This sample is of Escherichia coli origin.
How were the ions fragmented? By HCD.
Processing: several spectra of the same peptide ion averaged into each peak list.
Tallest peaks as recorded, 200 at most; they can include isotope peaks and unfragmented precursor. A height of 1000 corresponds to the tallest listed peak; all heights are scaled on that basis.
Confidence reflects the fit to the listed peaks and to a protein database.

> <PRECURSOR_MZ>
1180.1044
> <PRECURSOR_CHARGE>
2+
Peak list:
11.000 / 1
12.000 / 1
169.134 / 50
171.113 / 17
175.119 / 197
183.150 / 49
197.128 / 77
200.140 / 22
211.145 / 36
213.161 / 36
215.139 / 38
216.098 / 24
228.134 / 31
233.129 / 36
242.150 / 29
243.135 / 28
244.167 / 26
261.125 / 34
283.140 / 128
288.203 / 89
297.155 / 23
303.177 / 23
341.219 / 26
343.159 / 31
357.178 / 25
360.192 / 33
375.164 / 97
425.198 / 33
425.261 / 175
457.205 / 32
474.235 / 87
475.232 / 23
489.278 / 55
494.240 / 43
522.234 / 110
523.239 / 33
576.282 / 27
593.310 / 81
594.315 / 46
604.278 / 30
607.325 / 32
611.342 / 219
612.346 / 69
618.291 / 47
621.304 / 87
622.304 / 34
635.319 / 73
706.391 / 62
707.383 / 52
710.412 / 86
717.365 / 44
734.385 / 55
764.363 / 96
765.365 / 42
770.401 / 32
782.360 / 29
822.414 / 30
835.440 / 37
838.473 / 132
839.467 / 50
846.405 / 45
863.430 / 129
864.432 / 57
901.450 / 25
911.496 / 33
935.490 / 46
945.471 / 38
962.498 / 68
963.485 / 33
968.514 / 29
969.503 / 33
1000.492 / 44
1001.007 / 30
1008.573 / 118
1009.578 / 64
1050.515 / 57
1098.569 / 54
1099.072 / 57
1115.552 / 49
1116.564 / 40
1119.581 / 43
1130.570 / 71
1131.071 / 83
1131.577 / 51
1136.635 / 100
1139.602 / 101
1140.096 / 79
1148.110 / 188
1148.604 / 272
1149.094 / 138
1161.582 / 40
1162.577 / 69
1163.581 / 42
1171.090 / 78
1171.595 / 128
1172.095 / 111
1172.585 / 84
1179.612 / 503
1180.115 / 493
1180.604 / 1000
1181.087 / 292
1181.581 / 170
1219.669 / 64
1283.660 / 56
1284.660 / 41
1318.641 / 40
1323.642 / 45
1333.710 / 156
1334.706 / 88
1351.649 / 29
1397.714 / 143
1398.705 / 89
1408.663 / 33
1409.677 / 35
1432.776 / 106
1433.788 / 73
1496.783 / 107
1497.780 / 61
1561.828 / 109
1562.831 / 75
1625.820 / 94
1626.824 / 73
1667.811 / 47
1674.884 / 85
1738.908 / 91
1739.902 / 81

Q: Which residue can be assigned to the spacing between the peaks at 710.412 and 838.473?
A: The residue mass of glutamine (Q) is 128.059, which matches the gap of 128.061.

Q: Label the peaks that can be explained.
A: 169.134 = a2; 171.113 = GI internal; 175.119 = y1; 197.128 = b2; 200.140 = QV-CO internal; 215.139 = LE-CO internal; 228.134 = QV internal; 233.129 = PY-CO internal; 242.150 = IQ internal; 243.135 = LE internal; 261.125 = PY internal; 288.203 = y2; 341.219 = IQV internal; 343.159 = EVN internal; 360.192 = b3; 375.164 = PYN internal; 425.261 = y3; 457.205 = b4-NH3; 474.235 = b4; 475.232 = b4+i; 489.278 = FLEV internal; 522.234 = PYNF internal; 523.239 = PYNF internal+i; 593.310 = a5; 594.315 = a5+i; 604.278 = b5-NH3; 611.342 = y4; 612.346 = y4+i; 621.304 = b5; 622.304 = b5+i; 635.319 = PYNFL internal; 706.391 = a6; 707.383 = a6+i; 710.412 = y5; 717.365 = b6-NH3; 734.385 = b6; 764.363 = PYNFLE internal; 765.365 = PYNFLE internal+i; 835.440 = a7; 838.473 = y6; 839.467 = y6+i; 846.405 = b7-NH3; 863.430 = b7; 864.432 = b7+i; 945.471 = b8-NH3; 962.498 = b8; 963.485 = b8+i; 1008.573 = y8; 1009.578 = y8+i; 1098.569 = y18-CH4SO^2; 1099.072 = y18-CH4SO^2+i; 1130.570 = y18^2; 1131.071 = y18^2+i; 1131.577 = y18^2+2i; 1136.635 = y9; 1148.110 = parent-CH4SO^2; 1148.604 = parent-CH4SO^2+i; 1149.094 = parent-CH4SO^2+2i; 1171.090 = parent-H2O^2; 1171.595 = parent-NH3^2; 1172.095 = parent-NH3^2+i; 1172.585 = parent-NH3^2+2i; 1180.115 = parent^2; 1180.604 = parent^2+i; 1181.087 = parent^2+2i; 1181.581 = parent^2+3i; 1219.669 = y10-CH4SO; 1283.660 = y10; 1284.660 = y10+i; 1333.710 = y11-CH4SO; 1334.706 = y11-CH4SO+i; 1397.714 = y11; 1398.705 = y11+i; 1408.663 = b12; 1409.677 = b12+i; 1432.776 = y12-CH4SO; 1433.788 = y12-CH4SO+i; 1496.783 = y12; 1497.780 = y12+i; 1561.828 = y13-CH4SO; 1562.831 = y13-CH4SO+i; 1625.820 = y13; 1626.824 = y13+i; 1738.908 = y14; 1739.902 = y14+i

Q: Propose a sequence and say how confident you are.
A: VPYNFLEVNM[+15.9949]QGIQVWHLR
Certainty: very strong

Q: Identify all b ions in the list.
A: b2, b3, b4, b5, b6, b7, b8 and b12.